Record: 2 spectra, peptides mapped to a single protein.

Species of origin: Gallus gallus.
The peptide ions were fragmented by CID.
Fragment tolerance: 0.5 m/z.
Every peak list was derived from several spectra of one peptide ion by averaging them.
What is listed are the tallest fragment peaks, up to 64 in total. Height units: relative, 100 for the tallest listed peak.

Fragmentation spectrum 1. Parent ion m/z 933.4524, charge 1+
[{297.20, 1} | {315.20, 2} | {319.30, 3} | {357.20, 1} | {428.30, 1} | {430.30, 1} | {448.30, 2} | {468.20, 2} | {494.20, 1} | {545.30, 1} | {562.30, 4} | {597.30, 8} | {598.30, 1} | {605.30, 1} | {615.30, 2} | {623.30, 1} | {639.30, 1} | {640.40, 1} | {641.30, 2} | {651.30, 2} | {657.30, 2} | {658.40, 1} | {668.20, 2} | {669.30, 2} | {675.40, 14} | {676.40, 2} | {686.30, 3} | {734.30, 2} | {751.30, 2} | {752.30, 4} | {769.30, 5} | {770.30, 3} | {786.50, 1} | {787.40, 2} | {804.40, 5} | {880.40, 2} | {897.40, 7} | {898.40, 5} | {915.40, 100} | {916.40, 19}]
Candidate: EELNEATK
How sure: high, 99%
Matched peaks:
[{297.20, 1} n/a | {315.20, 2} n/a | {319.30, 3} n/a | {357.20, 1} n/a | {428.30, 1} n/a | {430.30, 1} n/a | {448.30, 2} y4 | {468.20, 2} n/a | {494.20, 1} n/a | {545.30, 1} n/a | {562.30, 4} y5 | {597.30, 8} b5-H2O | {598.30, 1} n/a | {605.30, 1} n/a | {615.30, 2} n/a | {623.30, 1} n/a | {639.30, 1} n/a | {640.40, 1} n/a | {641.30, 2} n/a | {651.30, 2} n/a | {657.30, 2} n/a | {658.40, 1} n/a | {668.20, 2} n/a | {669.30, 2} n/a | {675.40, 14} y6 | {676.40, 2} y6 M+1 | {686.30, 3} b6 | {734.30, 2} n/a | {751.30, 2} n/a | {752.30, 4} n/a | {769.30, 5} b7-H2O | {770.30, 3} b7-H2O M+1 | {786.50, 1} n/a | {787.40, 2} n/a | {804.40, 5} y7 | {880.40, 2} n/a | {897.40, 7} n/a | {898.40, 5} n/a | {915.40, 100} p-H2O | {916.40, 19} n/a]

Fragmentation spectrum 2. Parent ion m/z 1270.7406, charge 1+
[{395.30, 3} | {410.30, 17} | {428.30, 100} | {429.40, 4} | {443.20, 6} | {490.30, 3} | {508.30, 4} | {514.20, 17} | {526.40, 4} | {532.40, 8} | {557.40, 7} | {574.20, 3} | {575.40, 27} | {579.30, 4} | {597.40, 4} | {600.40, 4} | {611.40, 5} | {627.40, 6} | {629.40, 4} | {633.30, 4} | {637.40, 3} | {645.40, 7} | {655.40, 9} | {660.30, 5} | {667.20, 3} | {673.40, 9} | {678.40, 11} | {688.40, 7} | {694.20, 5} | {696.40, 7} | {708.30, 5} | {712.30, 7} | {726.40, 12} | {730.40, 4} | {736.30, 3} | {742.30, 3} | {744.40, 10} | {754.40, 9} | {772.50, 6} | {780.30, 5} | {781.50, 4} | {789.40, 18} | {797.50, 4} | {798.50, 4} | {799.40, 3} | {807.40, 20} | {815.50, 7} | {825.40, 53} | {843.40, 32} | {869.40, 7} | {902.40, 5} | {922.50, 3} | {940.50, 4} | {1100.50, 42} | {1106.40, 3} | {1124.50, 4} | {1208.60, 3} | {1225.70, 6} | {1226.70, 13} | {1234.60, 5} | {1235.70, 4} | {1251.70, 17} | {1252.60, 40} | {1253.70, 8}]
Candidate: VAPTITLFPPSK
How sure: high, 99%
Matched peaks:
[{395.30, 3} n/a | {410.30, 17} y4-H2O | {428.30, 100} y4 | {429.40, 4} y4 M+1 | {443.20, 6} n/a | {490.30, 3} n/a | {508.30, 4} n/a | {514.20, 17} n/a | {526.40, 4} n/a | {532.40, 8} n/a | {557.40, 7} n/a | {574.20, 3} n/a | {575.40, 27} y5 | {579.30, 4} n/a | {597.40, 4} n/a | {600.40, 4} n/a | {611.40, 5} n/a | {627.40, 6} n/a | {629.40, 4} n/a | {633.30, 4} n/a | {637.40, 3} n/a | {645.40, 7} n/a | {655.40, 9} n/a | {660.30, 5} n/a | {667.20, 3} n/a | {673.40, 9} n/a | {678.40, 11} b7-H2O | {688.40, 7} n/a | {694.20, 5} n/a | {696.40, 7} n/a | {708.30, 5} n/a | {712.30, 7} n/a | {726.40, 12} n/a | {730.40, 4} n/a | {736.30, 3} n/a | {742.30, 3} n/a | {744.40, 10} n/a | {754.40, 9} n/a | {772.50, 6} n/a | {780.30, 5} n/a | {781.50, 4} n/a | {789.40, 18} y7 | {797.50, 4} n/a | {798.50, 4} n/a | {799.40, 3} n/a | {807.40, 20} n/a | {815.50, 7} n/a | {825.40, 53} b8-H2O | {843.40, 32} b8 | {869.40, 7} n/a | {902.40, 5} n/a | {922.50, 3} n/a | {940.50, 4} n/a | {1100.50, 42} y10 | {1106.40, 3} n/a | {1124.50, 4} n/a | {1208.60, 3} n/a | {1225.70, 6} n/a | {1226.70, 13} n/a | {1234.60, 5} n/a | {1235.70, 4} n/a | {1251.70, 17} n/a | {1252.60, 40} p-H2O | {1253.70, 8} n/a]

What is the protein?
Ig lambda chain C region (P20763).

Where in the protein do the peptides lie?
VAPTITLFPPSK (4-15), EELNEATK (16-23).

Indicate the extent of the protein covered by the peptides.
A total of 20 of 103 residues (19%).